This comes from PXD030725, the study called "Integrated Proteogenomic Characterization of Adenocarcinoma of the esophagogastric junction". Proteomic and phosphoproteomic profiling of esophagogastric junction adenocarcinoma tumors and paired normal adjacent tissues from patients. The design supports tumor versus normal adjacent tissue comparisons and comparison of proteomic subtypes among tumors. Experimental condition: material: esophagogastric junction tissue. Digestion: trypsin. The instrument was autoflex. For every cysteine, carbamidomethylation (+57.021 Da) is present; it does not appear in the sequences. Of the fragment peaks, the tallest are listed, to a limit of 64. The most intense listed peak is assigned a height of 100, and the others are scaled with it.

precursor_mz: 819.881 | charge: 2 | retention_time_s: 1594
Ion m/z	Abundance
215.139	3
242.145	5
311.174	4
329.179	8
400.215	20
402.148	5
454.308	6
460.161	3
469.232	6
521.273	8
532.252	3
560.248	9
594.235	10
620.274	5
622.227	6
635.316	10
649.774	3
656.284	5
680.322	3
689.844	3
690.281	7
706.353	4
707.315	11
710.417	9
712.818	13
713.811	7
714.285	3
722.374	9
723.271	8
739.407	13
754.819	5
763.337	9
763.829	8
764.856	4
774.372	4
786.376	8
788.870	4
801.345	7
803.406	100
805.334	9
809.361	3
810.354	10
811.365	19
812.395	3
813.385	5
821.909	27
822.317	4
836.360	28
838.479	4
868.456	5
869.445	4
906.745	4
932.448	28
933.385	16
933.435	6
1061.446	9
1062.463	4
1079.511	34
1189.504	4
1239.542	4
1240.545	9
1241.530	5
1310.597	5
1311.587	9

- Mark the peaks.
  521.273	y4
635.316	y5
706.353	y6
803.406	y7
932.448	y8
1079.511	y9
1239.542	y10
620.274	y10^2
1310.597	y11
712.818	y12^2
763.337	y13^2
215.139	b2
329.179	b3
400.215	b4
560.248	b5
707.315	b6
836.360	b7
739.407	y7-CH4SO
786.376	y7-NH3
754.819	y13-NH3^2
311.174	b3-H2O
690.281	b6-NH3
532.252	a5
811.365	parent-NH3^2

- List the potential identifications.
  ITNACFEPANQM(ox)VK
Probability correct: 99%